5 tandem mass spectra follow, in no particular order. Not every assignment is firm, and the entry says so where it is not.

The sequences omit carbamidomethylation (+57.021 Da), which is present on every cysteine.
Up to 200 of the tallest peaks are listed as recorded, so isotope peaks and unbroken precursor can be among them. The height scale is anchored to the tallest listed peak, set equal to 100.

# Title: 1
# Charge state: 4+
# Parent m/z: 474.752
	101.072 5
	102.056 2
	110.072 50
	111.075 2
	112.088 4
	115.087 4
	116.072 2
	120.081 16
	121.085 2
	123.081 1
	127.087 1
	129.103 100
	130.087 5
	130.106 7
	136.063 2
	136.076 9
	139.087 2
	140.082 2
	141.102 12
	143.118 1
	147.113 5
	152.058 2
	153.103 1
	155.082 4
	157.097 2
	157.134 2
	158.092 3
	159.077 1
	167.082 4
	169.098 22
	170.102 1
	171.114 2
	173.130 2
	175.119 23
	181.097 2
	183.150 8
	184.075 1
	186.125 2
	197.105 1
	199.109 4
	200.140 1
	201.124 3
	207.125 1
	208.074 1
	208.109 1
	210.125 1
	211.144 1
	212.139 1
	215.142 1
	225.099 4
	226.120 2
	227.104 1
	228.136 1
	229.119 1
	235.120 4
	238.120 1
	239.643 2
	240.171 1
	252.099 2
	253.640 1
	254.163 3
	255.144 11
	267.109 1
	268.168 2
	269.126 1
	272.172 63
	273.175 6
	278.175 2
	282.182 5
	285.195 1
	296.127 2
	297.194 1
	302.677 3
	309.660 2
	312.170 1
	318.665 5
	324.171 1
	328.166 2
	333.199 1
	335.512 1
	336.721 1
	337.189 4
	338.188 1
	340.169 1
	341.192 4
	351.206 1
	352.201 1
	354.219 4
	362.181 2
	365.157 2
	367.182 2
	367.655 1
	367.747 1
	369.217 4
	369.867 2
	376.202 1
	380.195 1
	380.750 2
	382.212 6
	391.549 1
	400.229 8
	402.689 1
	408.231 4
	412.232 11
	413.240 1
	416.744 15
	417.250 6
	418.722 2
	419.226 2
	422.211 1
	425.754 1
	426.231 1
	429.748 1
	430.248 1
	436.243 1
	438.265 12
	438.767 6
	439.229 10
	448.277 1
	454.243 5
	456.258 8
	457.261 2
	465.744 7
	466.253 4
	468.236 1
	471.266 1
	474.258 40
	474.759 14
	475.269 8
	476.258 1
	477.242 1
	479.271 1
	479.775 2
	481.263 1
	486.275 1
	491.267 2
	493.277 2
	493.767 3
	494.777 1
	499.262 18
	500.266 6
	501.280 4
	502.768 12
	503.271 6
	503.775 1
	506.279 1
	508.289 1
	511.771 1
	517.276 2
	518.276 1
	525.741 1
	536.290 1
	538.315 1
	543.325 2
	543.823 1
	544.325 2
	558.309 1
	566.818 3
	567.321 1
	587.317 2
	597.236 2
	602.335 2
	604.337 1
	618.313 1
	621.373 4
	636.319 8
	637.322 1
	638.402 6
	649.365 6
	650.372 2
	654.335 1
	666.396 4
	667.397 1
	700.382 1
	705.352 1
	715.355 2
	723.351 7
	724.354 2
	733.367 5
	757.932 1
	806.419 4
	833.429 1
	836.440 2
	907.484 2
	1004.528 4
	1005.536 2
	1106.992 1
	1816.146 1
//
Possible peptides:
#1 KGVNGPIKPALSHSAS(+79.97)PR [very high]
Intensity explained: 59%
Peak identities: 110.072 imm. H, 111.075 imm. H isotope, 112.088 imm. R-NH3, 127.087 int GP-CO, 129.103 int GV-CO, 130.106 int GV-CO isotope, 155.082 int GP, 157.097 int GV, 158.092 y1-NH3, 159.077 int SA, 169.098 b2-NH3, 170.102 b2-NH3 isotope, 173.130 int LS-CO, 175.119 y1, 183.150 int PI-CO, 186.125 b2, 197.105 int SH-CO, 201.124 int LS, 211.144 int PI, 225.099 int SH, 254.163 y2-H2O, 255.144 y2-NH3, 268.168 b3-NH3, 269.126 int NGP, 272.172 y2, 273.175 y2 isotope, 282.182 int PAL, 285.195 b3, 297.194 int KPA, 318.665 y6-H3PO4²⁺, 341.192 y3-H3PO4, 362.181 y7-H3PO4²⁺, 367.655 y6²⁺, 369.217 int PALS, 382.212 b4-NH3, 412.232 y4-H3PO4, 418.722 y8-H3PO4²⁺, 419.226 y8-H3PO4²⁺ isotope, 439.229 b5-NH3, 454.243 y9-H3PO4²⁺, 456.258 b5, 457.261 b5 isotope, 499.262 y5-H3PO4, 500.266 y5-H3PO4 isotope, 502.768 y10-H3PO4²⁺, 503.271 y10-H3PO4²⁺ isotope, 503.775 y10-H3PO4²⁺ 2nd isotope, 536.290 b6-NH3, 566.818 y11-H3PO4²⁺, 567.321 y11-H3PO4²⁺ isotope, 597.236 y5, 636.319 y6-H3PO4, 637.322 y6-H3PO4 isotope, 638.402 a7, 649.365 b7-NH3, 650.372 b7-NH3 isotope, 666.396 b7, 667.397 b7 isotope, 723.351 y7-H3PO4, 724.354 y7-H3PO4 isotope, 806.419 y15²⁺, 836.440 y8-H3PO4, 907.484 y9-H3PO4, 1004.528 y10-H3PO4, 1005.536 y10-H3PO4 isotope

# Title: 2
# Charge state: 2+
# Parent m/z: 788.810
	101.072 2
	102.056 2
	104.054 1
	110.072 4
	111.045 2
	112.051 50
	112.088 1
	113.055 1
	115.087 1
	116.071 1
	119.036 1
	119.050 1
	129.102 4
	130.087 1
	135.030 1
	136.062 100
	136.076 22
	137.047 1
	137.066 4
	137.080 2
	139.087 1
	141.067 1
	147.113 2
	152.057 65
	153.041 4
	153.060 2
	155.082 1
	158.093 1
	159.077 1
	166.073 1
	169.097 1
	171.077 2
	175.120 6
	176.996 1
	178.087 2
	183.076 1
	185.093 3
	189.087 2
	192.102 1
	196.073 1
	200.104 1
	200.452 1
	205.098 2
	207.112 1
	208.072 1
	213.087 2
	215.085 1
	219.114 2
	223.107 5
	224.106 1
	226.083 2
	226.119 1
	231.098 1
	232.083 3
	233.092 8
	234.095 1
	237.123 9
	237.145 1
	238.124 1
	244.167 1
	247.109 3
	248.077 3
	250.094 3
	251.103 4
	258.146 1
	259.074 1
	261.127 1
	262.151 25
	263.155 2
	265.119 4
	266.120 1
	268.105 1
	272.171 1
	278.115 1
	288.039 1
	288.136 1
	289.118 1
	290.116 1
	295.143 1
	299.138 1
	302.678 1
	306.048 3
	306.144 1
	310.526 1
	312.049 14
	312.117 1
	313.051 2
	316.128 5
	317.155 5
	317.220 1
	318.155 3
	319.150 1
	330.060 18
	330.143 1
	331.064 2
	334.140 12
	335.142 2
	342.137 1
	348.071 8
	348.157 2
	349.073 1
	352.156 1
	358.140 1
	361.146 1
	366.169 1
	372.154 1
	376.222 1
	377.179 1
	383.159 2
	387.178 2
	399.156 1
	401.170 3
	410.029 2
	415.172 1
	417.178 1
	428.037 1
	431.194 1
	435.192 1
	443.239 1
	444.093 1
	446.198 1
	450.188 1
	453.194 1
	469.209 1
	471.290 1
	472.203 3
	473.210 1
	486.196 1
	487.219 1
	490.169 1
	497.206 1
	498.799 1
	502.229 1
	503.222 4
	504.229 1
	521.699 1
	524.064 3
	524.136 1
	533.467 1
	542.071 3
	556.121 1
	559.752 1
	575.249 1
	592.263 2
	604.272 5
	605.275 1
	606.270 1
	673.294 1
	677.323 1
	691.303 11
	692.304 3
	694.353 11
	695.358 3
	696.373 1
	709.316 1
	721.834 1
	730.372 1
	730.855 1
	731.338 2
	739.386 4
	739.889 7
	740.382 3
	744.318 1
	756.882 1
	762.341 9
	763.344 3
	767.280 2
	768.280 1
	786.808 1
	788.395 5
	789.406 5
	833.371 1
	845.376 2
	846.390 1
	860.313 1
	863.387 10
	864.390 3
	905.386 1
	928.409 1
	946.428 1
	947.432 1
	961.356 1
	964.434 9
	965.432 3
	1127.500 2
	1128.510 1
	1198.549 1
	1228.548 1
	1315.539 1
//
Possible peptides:
#1 YSTYTTASTGS(+79.97)DSR [moderate]
#2 YSTYTTAST(+79.97)GSDSR [very low]
The peaks do not settle the modification site.
Peak identities for the leading candidate: 112.088 imm. R-NH3, 136.076 imm. Y, 137.080 imm. Y isotope, 158.093 y1-NH3, 175.120 y1, 223.107 a2, 233.092 b2-H2O, 234.095 b2-H2O isotope, 251.103 b2, 262.151 y2, 263.155 y2 isotope, 334.140 b3-H2O, 335.142 b3-H2O isotope, 348.157 int TYT-H2O, 352.156 b3, 366.169 int TYT, 377.179 y3, 446.198 y4-H3PO4, 497.206 b4-H2O, 503.222 y5-H3PO4, 504.229 y5-H3PO4 isotope, 604.272 y6-H3PO4, 605.275 y6-H3PO4 isotope, 691.303 y7-H3PO4, 692.304 y7-H3PO4 isotope, 762.341 y8-H3PO4, 763.344 y8-H3PO4 isotope, 860.313 y8, 863.387 y9-H3PO4, 864.390 y9-H3PO4 isotope, 961.356 y9, 964.434 y10-H3PO4, 965.432 y10-H3PO4 isotope, 1127.500 y11-H3PO4, 1128.510 y11-H3PO4 isotope, 1228.548 y12-H3PO4

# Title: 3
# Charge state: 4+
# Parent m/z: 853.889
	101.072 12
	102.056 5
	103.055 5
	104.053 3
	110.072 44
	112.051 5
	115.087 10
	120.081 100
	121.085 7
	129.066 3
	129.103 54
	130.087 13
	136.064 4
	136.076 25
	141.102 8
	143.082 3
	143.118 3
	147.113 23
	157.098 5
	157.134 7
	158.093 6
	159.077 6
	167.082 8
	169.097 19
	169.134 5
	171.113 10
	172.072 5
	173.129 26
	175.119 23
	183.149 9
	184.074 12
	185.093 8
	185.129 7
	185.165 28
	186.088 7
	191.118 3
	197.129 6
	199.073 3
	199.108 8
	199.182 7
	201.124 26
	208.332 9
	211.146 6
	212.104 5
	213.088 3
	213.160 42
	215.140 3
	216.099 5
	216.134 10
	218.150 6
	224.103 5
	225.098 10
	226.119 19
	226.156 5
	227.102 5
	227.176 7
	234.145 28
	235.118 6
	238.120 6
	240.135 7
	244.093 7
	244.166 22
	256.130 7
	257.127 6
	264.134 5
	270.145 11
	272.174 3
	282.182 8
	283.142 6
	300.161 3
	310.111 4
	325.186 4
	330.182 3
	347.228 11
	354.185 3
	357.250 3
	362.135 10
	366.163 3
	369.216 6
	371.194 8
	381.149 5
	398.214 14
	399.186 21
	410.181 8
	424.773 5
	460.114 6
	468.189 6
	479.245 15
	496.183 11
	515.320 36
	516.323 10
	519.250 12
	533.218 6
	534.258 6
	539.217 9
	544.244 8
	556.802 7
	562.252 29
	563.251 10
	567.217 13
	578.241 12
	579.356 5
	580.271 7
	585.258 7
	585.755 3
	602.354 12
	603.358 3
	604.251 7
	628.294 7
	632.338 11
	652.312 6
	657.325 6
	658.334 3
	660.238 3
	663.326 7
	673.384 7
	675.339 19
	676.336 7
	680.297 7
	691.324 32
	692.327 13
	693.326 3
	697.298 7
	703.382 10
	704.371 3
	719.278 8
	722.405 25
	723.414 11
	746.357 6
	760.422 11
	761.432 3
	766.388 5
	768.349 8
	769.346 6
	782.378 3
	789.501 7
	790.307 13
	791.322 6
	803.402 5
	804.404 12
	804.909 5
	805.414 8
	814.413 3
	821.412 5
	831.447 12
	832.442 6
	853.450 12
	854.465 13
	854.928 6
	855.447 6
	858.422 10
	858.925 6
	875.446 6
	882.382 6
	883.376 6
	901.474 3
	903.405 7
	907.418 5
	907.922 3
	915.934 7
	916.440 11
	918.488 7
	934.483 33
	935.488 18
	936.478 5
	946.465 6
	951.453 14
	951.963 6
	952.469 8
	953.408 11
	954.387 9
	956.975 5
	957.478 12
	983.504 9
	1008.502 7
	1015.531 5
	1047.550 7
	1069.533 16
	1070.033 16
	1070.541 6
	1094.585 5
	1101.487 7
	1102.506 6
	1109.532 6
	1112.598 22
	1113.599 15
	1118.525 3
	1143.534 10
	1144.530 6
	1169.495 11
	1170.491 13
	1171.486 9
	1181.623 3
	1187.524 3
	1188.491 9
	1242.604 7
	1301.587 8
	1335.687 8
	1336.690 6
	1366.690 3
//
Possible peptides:
#1 GNDSVSHANAFSLLADAGDHPGS(+79.97)PPSASASPALSK [high]
Intensity explained: 34%
Peak identities: 110.072 imm. H, 120.081 imm. F, 121.085 imm. F isotope, 129.103 y1-H2O, 130.087 y1-NH3, 147.113 y1, 172.072 b2, 201.124 y4-NH3²⁺, 216.134 y2-H2O, 234.145 y2, 238.120 int PSA-H2O, 244.093 int DAG, 256.130 int PSA, 257.127 int ANA, 282.182 int PAL, 347.228 y3, 369.216 int SPAL, 371.194 int LADA, 381.149 int AGDH, 410.181 int SHAN, 515.320 y5, 516.323 y5 isotope, 556.802 y12²⁺, 585.258 b12-H2O²⁺, 585.755 b12-H2O²⁺ isotope, 602.354 y6, 603.358 y6 isotope, 673.384 y7, 697.298 b7, 760.422 y8, 761.432 y8 isotope, 858.422 y19-H3PO4²⁺, 858.925 y19-H3PO4²⁺ isotope, 901.474 y10-NH3, 907.418 y19²⁺, 907.922 y19²⁺ isotope, 915.934 y20-H3PO4²⁺, 916.440 y20-H3PO4²⁺ isotope, 918.488 y10, 951.453 y21-H3PO4²⁺, 951.963 y21-H3PO4²⁺ isotope, 952.469 y21-H3PO4²⁺ 2nd isotope, 953.408 b10, 1094.585 y12-H2O, 1112.598 y12, 1113.599 y12 isotope, 1169.495 b12-H2O, 1170.491 b12-NH3, 1171.486 b12-NH3 isotope, 1181.623 y13-H3PO4, 1335.687 y15-H3PO4, 1336.690 y15-H3PO4 isotope

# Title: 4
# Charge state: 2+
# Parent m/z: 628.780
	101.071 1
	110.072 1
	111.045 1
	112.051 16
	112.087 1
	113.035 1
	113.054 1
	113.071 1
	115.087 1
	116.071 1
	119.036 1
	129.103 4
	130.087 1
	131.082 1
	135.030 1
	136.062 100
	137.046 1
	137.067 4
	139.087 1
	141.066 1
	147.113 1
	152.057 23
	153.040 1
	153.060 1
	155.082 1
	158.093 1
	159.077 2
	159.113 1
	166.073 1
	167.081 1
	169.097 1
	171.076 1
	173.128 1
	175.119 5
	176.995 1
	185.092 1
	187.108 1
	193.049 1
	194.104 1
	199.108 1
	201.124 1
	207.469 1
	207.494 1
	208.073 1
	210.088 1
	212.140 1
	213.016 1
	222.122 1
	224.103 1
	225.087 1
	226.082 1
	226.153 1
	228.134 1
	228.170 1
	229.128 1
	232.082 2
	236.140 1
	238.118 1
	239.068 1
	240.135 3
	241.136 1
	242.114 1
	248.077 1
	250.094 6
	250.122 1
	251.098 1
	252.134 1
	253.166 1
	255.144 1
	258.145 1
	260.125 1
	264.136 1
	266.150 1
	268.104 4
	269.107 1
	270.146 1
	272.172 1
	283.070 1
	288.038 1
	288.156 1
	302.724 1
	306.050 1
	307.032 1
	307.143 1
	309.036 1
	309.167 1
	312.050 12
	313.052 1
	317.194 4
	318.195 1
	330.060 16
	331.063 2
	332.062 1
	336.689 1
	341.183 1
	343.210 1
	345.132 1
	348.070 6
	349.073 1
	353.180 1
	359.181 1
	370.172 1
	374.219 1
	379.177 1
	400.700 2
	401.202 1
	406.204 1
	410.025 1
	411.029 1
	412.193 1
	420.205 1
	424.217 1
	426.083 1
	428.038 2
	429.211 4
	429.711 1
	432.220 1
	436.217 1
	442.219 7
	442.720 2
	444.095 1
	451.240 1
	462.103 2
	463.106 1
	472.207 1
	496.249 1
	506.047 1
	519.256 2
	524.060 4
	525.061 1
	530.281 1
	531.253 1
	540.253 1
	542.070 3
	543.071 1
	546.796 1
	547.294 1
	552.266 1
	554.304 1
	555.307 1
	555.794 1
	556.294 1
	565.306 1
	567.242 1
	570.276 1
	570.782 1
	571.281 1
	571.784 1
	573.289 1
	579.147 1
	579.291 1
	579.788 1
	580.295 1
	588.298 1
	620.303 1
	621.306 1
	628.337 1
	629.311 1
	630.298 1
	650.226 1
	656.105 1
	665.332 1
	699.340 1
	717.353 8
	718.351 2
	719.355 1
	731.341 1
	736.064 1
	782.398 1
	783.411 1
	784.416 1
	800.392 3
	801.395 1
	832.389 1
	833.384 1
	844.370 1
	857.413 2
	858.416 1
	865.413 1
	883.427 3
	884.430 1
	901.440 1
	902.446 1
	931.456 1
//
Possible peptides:
#1 ASVTT(+79.97)PTSDAAR [high]
Intensity explained: 13%
Peak identities: 112.087 imm. R-NH3, 131.082 a2, 141.066 b2-H2O, 158.093 y1-NH3, 159.077 b2, 175.119 y1, 229.128 y2-NH3, 240.135 b3-H2O, 241.136 b3-H2O isotope, 258.145 b3, 317.194 y3, 318.195 y3 isotope, 341.183 b4-H2O, 359.181 y7²⁺, 400.700 y8-H3PO4²⁺, 401.202 y8-H3PO4²⁺ isotope, 432.220 y4, 519.256 y5, 620.303 y6, 621.306 y6 isotope, 699.340 y7-H2O, 717.353 y7, 718.351 y7 isotope, 719.355 y7 2nd isotope, 800.392 y8-H3PO4, 801.395 y8-H3PO4 isotope, 901.440 y9-H3PO4, 902.446 y9-H3PO4 isotope

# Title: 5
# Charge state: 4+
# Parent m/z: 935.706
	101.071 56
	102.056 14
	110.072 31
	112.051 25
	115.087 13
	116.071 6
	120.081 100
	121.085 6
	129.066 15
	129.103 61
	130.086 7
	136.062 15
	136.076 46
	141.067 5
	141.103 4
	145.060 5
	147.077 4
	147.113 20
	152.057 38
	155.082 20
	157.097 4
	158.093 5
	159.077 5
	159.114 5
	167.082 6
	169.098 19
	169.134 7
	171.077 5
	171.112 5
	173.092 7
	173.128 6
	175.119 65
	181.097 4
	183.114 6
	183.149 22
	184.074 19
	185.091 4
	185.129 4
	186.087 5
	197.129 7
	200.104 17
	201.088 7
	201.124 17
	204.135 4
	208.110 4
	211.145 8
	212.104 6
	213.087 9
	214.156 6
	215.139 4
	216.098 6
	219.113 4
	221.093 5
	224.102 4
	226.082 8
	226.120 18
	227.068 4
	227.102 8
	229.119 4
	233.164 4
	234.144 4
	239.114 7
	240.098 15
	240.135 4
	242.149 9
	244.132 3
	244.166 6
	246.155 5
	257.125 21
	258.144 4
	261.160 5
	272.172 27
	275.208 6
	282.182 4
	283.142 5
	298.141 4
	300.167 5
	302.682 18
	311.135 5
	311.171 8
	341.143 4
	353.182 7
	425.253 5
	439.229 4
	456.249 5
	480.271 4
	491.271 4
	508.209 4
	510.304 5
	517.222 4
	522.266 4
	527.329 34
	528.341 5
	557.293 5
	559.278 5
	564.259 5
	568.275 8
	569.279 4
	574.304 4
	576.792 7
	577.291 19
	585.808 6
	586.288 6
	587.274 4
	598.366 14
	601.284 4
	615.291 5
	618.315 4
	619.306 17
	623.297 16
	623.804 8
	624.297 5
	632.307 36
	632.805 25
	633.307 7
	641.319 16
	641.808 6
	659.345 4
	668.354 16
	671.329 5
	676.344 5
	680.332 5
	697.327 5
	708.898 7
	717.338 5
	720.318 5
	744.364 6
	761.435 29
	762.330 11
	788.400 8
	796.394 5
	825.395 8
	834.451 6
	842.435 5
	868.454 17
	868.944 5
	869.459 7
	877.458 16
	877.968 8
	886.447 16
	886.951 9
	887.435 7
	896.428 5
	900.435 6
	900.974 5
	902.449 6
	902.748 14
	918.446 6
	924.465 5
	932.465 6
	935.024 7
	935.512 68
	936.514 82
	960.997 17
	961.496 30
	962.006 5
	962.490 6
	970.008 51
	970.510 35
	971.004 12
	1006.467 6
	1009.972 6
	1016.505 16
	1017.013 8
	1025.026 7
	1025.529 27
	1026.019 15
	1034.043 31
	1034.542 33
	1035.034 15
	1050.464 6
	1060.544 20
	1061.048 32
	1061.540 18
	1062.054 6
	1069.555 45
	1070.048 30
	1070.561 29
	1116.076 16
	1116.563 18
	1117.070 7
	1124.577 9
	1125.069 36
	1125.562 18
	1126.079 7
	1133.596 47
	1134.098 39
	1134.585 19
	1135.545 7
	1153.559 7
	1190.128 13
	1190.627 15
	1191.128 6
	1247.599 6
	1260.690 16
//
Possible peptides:
#1 LSQQT(+79.97)THTQQQIQAQGQSYSRPTSTLYAPIAAR [low]
#2 LSQQTT(+79.97)HTQQQIQAQGQSYSRPTSTLYAPIAAR [very low]
#3 LSQQTTHT(+79.97)QQQIQAQGQSYSRPTSTLYAPIAAR [very low]
#4 LS(+79.97)QQTTHTQQQIQAQGQSYSRPTSTLYAPIAAR [very low]
The peaks do not settle the modification site.
Peak identities for the leading candidate: 101.071 imm. Q, 110.072 imm. H, 136.076 imm. Y, 141.103 int AP-CO, 158.093 y1-NH3, 169.098 int AP, 173.128 a2, 175.119 y1, 183.114 b2-H2O, 183.149 int PI-CO, 185.129 int IA, 186.087 int QG, 197.129 int TL-H2O, 200.104 int QA, 201.124 b2, 211.145 int PI, 214.156 int QI-CO, 215.139 int TL, 216.098 int SQ, 239.114 int TH, 242.149 int QI, 246.155 y2, 257.125 int QQ, 282.182 int API, 300.167 y3-NH3, 311.171 b3-H2O, 439.229 b4-H2O, 510.304 y5-NH3, 527.329 y5, 568.275 b10-H3PO4²⁺, 598.366 y6, 632.307 b11-H3PO4²⁺, 632.805 b11-H3PO4²⁺ isotope, 633.307 b11-H3PO4²⁺ 2nd isotope, 641.319 b6-H3PO4, 708.898 y13²⁺, 761.435 y7, 788.400 b14-H3PO4²⁺, 868.454 y16-H2O²⁺, 868.944 y16-NH3²⁺, 877.458 y16²⁺, 960.997 y18-H2O²⁺, 961.496 y18-NH3²⁺, 962.006 y18-NH3²⁺ isotope, 970.008 y18²⁺, 970.510 y18²⁺ isotope, 971.004 y18²⁺ 2nd isotope, 1025.026 y19-H2O²⁺, 1025.529 y19-NH3²⁺, 1034.043 y19²⁺, 1034.542 y19²⁺ isotope, 1060.544 y20-H2O²⁺, 1061.048 y20-NH3²⁺, 1069.555 y20²⁺, 1070.048 y20²⁺ isotope, 1124.577 y21-H2O²⁺, 1125.069 y21-NH3²⁺, 1125.562 y21-NH3²⁺ isotope, 1133.596 y21²⁺, 1134.098 y21²⁺ isotope, 1135.545 b10-H3PO4, 1190.128 y22²⁺, 1190.627 y22²⁺ isotope, 1191.128 y22²⁺ 2nd isotope, 1260.690 y12

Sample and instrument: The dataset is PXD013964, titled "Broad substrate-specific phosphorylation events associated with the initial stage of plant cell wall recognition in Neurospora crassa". Taxon: Neurospora crassa. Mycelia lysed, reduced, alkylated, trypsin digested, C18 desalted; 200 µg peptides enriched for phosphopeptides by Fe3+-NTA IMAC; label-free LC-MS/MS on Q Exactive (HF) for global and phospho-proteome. Protein cleavage by trypsin.